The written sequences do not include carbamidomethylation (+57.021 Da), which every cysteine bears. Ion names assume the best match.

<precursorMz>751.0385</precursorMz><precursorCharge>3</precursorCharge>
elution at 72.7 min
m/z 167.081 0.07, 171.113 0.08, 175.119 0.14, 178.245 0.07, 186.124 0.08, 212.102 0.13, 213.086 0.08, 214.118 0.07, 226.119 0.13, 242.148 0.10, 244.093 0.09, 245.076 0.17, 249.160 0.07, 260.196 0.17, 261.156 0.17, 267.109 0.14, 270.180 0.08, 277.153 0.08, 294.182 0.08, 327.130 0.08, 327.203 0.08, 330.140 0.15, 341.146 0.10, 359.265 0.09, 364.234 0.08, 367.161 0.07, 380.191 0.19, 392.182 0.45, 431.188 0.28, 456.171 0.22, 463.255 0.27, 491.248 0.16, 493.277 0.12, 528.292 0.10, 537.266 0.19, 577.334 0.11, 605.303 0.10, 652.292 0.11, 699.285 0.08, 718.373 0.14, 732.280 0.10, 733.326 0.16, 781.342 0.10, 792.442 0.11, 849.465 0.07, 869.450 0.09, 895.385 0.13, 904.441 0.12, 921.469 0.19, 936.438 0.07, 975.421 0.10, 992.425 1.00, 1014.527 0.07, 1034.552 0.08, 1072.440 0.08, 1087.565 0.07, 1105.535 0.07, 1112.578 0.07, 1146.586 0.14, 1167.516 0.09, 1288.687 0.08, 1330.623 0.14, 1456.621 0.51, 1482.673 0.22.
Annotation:
261.156,y2 +NK
537.266,y4 +FE
652.292,y5 +D
781.342,y6 +E
895.385,y7 +N
992.425,y8 +P
1105.535,y9 +I
1330.623,y11 +PQ
330.140,b3 +TNN
792.442,b7
921.469,b8 +E
1146.586,b10 +PQ
975.421,y8-NH3
904.441,b8-NH3
327.203,NVI internal
341.146,PNE internal
364.234,ILH internal
380.191,LHE internal
456.171,PNED internal
493.277,ILHE internal
732.280,PNEDFE internal
Leading candidate: TNNVILHEPQIPNEDFENK
Estimated confidence: 99%
Modifications: none | Molecular formula: C98H151N27O34 | Share of listed intensity explained: 40% | Backbone bonds with an ion: 10 of 18 | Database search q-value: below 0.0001 | Observed mass: 2250.094 Da | Stretches of unproven order: T1-N3, V4-H7, P9-Q10, F16-E17, N18-K19

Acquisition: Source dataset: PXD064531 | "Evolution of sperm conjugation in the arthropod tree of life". Experimental condition: organism: Cuerna striata; material: spermatostyles (pooled from several males); extract: SDS-PAGE gel slice, in-gel tryptic digest; fraction: gel slice 2. Protease: trypsin. Spectra from Orbitrap Fusion Lumos.